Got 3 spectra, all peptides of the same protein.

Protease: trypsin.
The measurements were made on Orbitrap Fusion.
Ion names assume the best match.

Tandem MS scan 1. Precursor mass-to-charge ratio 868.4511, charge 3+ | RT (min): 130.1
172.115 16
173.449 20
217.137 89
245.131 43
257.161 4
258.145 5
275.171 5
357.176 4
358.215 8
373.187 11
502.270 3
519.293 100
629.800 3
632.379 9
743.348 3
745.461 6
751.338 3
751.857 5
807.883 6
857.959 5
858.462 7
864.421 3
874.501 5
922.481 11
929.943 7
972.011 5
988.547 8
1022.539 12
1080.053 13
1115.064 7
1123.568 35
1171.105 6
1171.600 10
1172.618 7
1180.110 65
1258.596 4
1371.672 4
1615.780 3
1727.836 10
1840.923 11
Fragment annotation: [(275.171, "y2 +QK"), (519.293, "y4 +PF"), (632.379, "y5 +I"), (745.461, "y6 +L"), (874.501, "y7 +E"), (988.547, "y8 +N"), (857.959, "y14++"), (922.481, "y15++ +E"), (972.011, "y16++ +V"), (1022.539, "y17++ +T"), (1080.053, "y18++ +D"), (1123.568, "y19++ +S"), (1180.110, "y20++ +L"), (245.131, "b2 +MI"), (358.215, "b3 +L"), (751.857, "b13++"), (929.943, "b16++ +LNE"), (257.161, "y2-H2O"), (258.145, "y2-NH3"), (502.270, "y4-NH3"), (1115.064, "y19-NH3++"), (1171.105, "y20-H2O++"), (1171.600, "y20-NH3++"), (743.348, "b13-NH3++"), (217.137, "a2"), (357.176, "internal-VEQ"), (373.187, "internal-PFQ"), (858.462, "y14++ isotope")]
Shortlist: {"MILSDTVEQREEALNELIPFQK": "confident"}

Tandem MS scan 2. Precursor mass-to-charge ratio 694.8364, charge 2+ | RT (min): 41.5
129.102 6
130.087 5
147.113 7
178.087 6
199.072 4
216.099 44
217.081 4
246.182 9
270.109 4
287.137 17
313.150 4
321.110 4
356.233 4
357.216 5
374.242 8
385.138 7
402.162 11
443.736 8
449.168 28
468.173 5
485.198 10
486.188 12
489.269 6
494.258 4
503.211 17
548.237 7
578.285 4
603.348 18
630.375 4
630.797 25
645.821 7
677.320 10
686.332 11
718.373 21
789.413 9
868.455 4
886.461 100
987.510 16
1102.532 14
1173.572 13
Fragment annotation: [(147.113, "y1 +K"), (246.182, "y2 +V"), (603.348, "y6"), (718.373, "y7 +D"), (789.413, "y8 +A"), (886.461, "y9 +P"), (443.736, "y9++"), (987.510, "y10 +T"), (494.258, "y10++"), (1102.532, "y11 +D"), (1173.572, "y12 +A"), (216.099, "b2 +TN"), (287.137, "b3 +A"), (402.162, "b4 +D"), (503.211, "b5 +T"), (129.102, "y1-H2O"), (130.087, "y1-NH3"), (868.455, "y9-H2O"), (578.285, "y12-H2O++"), (199.072, "b2-NH3"), (270.109, "b3-NH3"), (385.138, "b4-NH3"), (485.198, "b5-H2O"), (486.188, "b5-NH3"), (686.332, "precursor-NH3++"), (217.081, "internal-DT")]
Shortlist: {"TNADTPADTANAVK": "confident"}

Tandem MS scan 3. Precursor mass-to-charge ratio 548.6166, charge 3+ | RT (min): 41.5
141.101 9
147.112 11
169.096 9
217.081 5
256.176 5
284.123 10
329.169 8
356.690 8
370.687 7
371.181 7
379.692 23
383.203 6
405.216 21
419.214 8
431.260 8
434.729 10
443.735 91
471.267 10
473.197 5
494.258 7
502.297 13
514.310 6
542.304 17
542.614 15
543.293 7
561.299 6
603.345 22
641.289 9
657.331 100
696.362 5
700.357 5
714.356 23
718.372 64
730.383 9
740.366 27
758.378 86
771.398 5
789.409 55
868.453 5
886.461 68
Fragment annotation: [(147.112, "y1 +K"), (431.260, "y4 +NAV"), (502.297, "y5 +A"), (603.345, "y6 +T"), (718.372, "y7 +D"), (789.409, "y8 +A"), (886.461, "y9 +P"), (443.735, "y9++"), (494.258, "y10++ +T"), (256.176, "b2 +VR"), (471.267, "b4 +TN"), (542.304, "b5 +A"), (657.331, "b6 +D"), (329.169, "b6++"), (758.378, "b7 +T"), (379.692, "b7++"), (700.357, "y7-H2O"), (771.398, "y8-H2O"), (868.453, "y9-H2O"), (434.729, "y9-H2O++"), (740.366, "b7-H2O"), (370.687, "b7-H2O++"), (371.181, "b7-NH3++"), (419.214, "b8-H2O++"), (514.310, "a5"), (730.383, "a7"), (542.614, "precursor-H2O+++"), (141.101, "internal-PA-CO"), (169.096, "internal-PA"), (217.081, "internal-DT"), (284.123, "internal-PAD")]
Shortlist: {"VRTNADTPADTANAVK": "confident"}

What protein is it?
Pyruvate, phosphate dikinase (ppdK, C0CX47, [Clostridium] asparagiforme).

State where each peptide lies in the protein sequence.
VRTNADTPADTANAVK (538-553), TNADTPADTANAVK (540-553), MILSDTVEQREEALNELIPFQK (580-601).

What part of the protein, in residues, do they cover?
The sequence coverage is 38 of 876 residues, equal to 4%.